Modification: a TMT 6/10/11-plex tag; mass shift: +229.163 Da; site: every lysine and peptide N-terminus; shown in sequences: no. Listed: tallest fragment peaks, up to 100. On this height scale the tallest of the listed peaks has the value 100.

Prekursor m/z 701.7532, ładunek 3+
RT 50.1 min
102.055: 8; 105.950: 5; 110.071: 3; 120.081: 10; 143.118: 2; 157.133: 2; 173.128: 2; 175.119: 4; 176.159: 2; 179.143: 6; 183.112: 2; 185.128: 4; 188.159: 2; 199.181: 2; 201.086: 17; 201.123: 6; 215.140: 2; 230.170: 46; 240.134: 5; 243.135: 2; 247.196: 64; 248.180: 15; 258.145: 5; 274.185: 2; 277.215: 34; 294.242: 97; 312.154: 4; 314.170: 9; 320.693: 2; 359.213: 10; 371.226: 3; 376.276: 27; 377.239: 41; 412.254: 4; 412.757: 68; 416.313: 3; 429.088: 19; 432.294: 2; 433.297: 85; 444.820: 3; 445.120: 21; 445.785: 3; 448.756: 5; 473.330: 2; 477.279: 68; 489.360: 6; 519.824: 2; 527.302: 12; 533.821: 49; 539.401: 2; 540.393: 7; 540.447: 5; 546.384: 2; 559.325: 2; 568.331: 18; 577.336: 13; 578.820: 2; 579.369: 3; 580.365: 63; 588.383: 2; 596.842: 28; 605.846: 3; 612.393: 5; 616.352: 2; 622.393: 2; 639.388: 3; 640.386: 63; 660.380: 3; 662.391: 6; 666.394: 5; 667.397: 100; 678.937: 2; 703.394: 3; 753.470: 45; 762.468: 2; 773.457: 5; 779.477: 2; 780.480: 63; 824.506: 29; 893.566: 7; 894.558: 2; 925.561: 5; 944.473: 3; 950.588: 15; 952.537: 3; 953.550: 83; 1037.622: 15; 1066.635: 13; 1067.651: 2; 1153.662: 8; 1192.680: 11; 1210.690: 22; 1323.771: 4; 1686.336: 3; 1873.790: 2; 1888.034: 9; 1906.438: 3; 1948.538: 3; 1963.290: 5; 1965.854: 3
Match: EPAILAEISGIISFGK - 0.90
Mods: only the fixed ones | Formula: C92[13C]8H165N19[15N]2O27 | Monoisotopic mass: 2102.2393 Da | Intensity explained: 54% | Bonds covered: 14 of 15 | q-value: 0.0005 | Measured neutral mass: 2102.238 Da
Explained peaks:
  102.06 Imm-E
  120.08 Imm-F
  157.13 int AI-CO
  173.13 int IS-CO
  183.11 int IS-H2O
  185.13 int AI
  201.09 int AE
  201.12 int IS
  215.14 int EI-CO
  230.17 whole tag
  240.13 int ISG-H2O
  243.14 int EI
  258.15 int ISG
  314.17 int LAE
  359.21 b1
  371.23 int ISGI
  376.28 y1
  433.30 y2
  527.30 b3
  580.37 y3
  612.39 a4
  640.39 b4
  667.40 y4
  753.47 b5
  762.47 y5-H2O
  780.48 y5
  824.51 b6
  893.57 y6
  925.56 a7
  950.59 y7
  953.55 b7
  1037.62 y8
  1066.64 b8
  1153.66 b9
  1192.68 b10-H2O
  1210.69 b10
  1323.77 b11

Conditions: The proteins had been digested by trypsin. Tandem mass spectra were obtained by HCD.